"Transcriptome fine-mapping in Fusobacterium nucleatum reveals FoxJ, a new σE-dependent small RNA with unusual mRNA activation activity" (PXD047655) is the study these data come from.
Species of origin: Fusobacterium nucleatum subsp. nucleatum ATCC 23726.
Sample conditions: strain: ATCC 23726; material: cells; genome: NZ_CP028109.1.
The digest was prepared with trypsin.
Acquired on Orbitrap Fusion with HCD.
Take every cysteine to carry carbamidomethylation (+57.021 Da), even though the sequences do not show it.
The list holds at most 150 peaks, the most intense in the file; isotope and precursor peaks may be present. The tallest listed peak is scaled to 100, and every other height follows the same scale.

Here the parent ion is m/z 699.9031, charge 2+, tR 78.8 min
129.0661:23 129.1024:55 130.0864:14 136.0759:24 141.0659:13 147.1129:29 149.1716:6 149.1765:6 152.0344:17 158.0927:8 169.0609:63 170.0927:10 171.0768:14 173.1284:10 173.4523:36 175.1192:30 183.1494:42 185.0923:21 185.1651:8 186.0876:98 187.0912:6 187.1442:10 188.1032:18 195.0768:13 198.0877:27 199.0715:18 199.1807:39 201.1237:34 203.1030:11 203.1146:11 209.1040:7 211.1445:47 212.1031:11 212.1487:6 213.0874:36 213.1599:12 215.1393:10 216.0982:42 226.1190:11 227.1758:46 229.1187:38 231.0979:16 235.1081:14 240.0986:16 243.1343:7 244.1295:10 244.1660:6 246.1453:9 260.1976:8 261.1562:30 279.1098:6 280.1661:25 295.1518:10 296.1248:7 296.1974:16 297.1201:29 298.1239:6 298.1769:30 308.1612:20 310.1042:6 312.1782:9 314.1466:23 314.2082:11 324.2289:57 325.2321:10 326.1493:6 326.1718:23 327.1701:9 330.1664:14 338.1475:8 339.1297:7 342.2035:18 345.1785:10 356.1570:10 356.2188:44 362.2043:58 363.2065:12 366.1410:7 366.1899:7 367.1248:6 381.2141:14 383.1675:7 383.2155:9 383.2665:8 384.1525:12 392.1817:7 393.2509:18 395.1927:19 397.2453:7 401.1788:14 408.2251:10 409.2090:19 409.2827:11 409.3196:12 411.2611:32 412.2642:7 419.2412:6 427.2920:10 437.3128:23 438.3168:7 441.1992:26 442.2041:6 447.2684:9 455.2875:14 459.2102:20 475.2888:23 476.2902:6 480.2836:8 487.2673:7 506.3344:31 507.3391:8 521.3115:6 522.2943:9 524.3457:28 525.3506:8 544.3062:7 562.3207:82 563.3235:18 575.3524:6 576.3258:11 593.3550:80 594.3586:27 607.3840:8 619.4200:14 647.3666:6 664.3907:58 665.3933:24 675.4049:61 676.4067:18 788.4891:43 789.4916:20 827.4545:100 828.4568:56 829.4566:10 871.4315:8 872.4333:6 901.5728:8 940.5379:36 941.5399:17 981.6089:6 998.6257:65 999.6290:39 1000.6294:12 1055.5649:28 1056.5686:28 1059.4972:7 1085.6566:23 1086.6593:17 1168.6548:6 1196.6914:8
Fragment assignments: 147.1129: y1 +K; 261.1562: y2 +N; 362.2043: y3 +T; 475.2888: y4 +I; 562.3207: y5 +S; 675.4049: y6 +I; 788.4891: y7 +I; 901.5728: y8 +I; 998.6257: y9 +P; 1085.6566: y10 +S; 186.0876: b2 +GQ; 314.1466: b3 +Q; 401.1788: b4 +S; 129.1024: y1-H2O; 130.0864: y1-NH3; 244.1295: y2-NH3; 345.1785: y3-NH3; 544.3062: y5-H2O; 981.6089: y9-NH3; 1196.6914: y11-NH3; 169.0609: b2-NH3; 297.1201: b3-NH3; 383.1675: b4-H2O; 384.1525: b4-NH3; 158.0927: a2; 280.1661: SPI-H2O internal; 296.1974: IIS-H2O internal; 298.1769: SPI internal; 314.2082: IIS internal; 324.2289: PII internal; 411.2611: SPII internal; 427.2920: IIIS internal; 437.3128: PIII internal; 524.3457: PIIIS internal; 187.0912: b2 M+1; 298.1239: b3-NH3 M+1; 325.2321: PII internal M+1; 363.2065: y3 M+1; 412.2642: SPII internal M+1; 438.3168: PIII internal M+1; 476.2902: y4 M+1; 525.3506: PIIIS internal M+1; 563.3235: y5 M+1; 676.4067: y6 M+1; 789.4916: y7 M+1; 999.6290: y9 M+1; 1000.6294: y9 M+2; 1086.6593: y10 M+1
Top candidate: GQQSPIIISITNK (99%)
Mods: none
Elemental formula: C61H107N17O20
Precursor error: +2.7 ppm
Explained intensity: 40%
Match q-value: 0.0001
Protein match: Nitroreductase family protein (HMPREF0397_0536, D5RBF1)
Residues: 42-54
Neutral mass: 1397.792 Da